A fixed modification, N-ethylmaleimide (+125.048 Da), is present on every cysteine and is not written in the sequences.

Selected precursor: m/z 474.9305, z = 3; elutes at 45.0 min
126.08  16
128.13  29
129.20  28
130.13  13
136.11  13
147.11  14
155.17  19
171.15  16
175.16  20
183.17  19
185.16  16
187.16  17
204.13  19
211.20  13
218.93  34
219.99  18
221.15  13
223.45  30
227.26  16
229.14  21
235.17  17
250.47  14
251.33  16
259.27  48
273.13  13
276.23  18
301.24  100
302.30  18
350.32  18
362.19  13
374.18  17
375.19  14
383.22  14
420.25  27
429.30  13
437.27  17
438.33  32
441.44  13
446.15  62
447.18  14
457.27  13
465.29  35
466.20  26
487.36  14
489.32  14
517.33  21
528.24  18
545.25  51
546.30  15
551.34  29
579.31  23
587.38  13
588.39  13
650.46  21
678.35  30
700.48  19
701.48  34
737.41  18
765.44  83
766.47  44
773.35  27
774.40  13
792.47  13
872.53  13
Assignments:
ion	m/z
y1+ +K	147.11
y2+ +G	204.13
y3+ +P	301.24
y4+ +H	438.33
y5+ +L	551.34
y5++	276.23
y6+ +V	650.46
y7+ +D	765.44
y7++	383.22
y9++ +VI	489.32
b1+ +(+42.01)-K	171.15
b3+ +QM(+15.99)	446.15
b4+ +V	545.25
b4++	273.13
b6+ +ID	773.35
b7+ +V	872.53
y2-NH3+	187.16
y4-H2O+	420.25
b4-NH3+	528.24
a4+	517.33
b3+ iso1	447.18
b4+ iso1	546.30
y7+ iso1	766.47
b6+ iso1	774.40
Proposed peptide: (+42.01)-KQM(+15.99)VIDVLHPGK
Estimated confidence: 0.90
Elemental formula: C63H107N17O18S
Error: -0.3 ppm
Explained intensity: 47%
Bond coverage: 10 of 11
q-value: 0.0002
Measured neutral mass: 1421.770 Da
Order not fixed by the main ion series: Q2-M3

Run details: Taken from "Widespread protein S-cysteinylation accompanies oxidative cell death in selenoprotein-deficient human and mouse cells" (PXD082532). The study covers Homo sapiens and Mus musculus. The sample: extract: in-gel tryptic digest. Enzyme: trypsin. MS2 spectra: HCD, acquired on Orbitrap Fusion Lumos. Fragment tolerance: 0.5 m/z.